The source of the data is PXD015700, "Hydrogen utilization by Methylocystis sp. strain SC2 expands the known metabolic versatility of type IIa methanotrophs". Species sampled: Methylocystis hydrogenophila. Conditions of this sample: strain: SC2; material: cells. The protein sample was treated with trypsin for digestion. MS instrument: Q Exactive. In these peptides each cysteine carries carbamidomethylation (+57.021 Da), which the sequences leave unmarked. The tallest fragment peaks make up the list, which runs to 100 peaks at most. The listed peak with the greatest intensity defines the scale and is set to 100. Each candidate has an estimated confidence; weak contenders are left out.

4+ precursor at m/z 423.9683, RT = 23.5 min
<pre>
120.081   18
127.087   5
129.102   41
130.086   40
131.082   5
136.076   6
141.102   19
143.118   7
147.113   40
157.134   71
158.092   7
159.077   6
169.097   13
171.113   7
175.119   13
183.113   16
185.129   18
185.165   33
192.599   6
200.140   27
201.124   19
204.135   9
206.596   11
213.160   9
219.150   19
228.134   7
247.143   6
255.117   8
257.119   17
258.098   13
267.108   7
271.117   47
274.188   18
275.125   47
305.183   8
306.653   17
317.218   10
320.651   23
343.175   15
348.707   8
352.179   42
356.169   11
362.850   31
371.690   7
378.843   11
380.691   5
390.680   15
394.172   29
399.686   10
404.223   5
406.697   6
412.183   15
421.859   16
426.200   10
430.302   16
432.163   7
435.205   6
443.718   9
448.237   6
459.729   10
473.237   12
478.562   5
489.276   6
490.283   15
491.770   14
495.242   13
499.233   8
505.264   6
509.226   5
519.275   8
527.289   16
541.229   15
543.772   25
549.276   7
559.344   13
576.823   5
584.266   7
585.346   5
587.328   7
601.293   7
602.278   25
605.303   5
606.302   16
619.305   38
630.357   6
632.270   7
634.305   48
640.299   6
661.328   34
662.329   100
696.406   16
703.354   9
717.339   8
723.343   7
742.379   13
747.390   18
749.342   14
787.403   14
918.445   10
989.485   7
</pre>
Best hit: HHHEVASAQHELGLK, 99%
Theoretical neutral mass: 1691.8492 Da | Precursor error: -3.0 ppm | Backbone bonds with an ion: 14 of 14
Ions assigned:
147.113 y(1) +K
317.218 y(3) +GL
430.302 y(4) +L
559.344 y(5) +E
696.406 y(6) +H
348.707 y(6)^2
491.770 y(9)^2 +SAQ
527.289 y(10)^2 +A
576.823 y(11)^2 +V
519.275 y(14)^3 +HHE
275.125 b(2) +HH
412.183 b(3) +H
206.596 b(3)^2
541.229 b(4) +E
271.117 b(4)^2
640.299 b(5) +V
320.651 b(5)^2
356.169 b(6)^2 +A
399.686 b(7)^2 +S
435.205 b(8)^2 +A
499.233 b(9)^2 +Q
378.843 b(10)^3 +H
421.859 b(11)^3 +E
717.339 b(13)^2 +LG
478.562 b(13)^3
129.102 y(1)-H2O
130.086 y(1)-NH3
404.223 y(7)-NH3^2
394.172 b(3)-H2O
390.680 b(7)-H2O^2
426.200 b(8)-H2O^2
Likely also present: LAPAMSDANRPK/3 at m/z 424.22, with b(2) 185.129, y(5) 585.346, y(7) 787.403, y(8) 918.445, y(9) 989.485